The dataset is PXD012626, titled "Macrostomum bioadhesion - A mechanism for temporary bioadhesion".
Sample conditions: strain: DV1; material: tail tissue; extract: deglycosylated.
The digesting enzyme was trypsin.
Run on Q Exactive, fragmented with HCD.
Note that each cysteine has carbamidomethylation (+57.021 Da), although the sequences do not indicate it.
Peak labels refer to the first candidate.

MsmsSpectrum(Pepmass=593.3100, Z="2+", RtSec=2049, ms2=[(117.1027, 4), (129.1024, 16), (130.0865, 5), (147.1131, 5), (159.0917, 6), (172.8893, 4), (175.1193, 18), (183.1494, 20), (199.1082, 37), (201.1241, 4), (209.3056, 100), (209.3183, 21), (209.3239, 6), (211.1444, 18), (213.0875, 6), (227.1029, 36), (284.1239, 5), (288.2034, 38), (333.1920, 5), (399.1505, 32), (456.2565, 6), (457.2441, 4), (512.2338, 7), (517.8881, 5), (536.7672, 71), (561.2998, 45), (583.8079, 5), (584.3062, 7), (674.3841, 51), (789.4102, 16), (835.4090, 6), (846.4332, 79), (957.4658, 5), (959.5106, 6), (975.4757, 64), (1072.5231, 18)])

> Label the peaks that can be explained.
y1 +R = 175.1193 | y2 +I = 288.2034 | y5 +GSE = 561.2998 | y6 +I = 674.3841 | y7 +D = 789.4102 | y8 +G = 846.4332 | y9 +E = 975.4757 | y10 +P = 1072.5231 | y10^2+ = 536.7672 | b2 +LP = 211.1444 | b5 +EGD = 512.2338 | y9-H2O = 957.4658 | a2 = 183.1494 | precursor-H2O^2+ = 584.3062 | int PE-CO = 199.1082 | int PE = 227.1029 | int PEG = 284.1239 | int PEGD = 399.1505

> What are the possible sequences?
LPEGDIGSEIR
Estimated confidence: very strong

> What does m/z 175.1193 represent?
The annotation at m/z 175.1193 is y1, which stands for the last residue (R), charge 1+.

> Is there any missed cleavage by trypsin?
Zero.

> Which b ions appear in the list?
b2 and b5.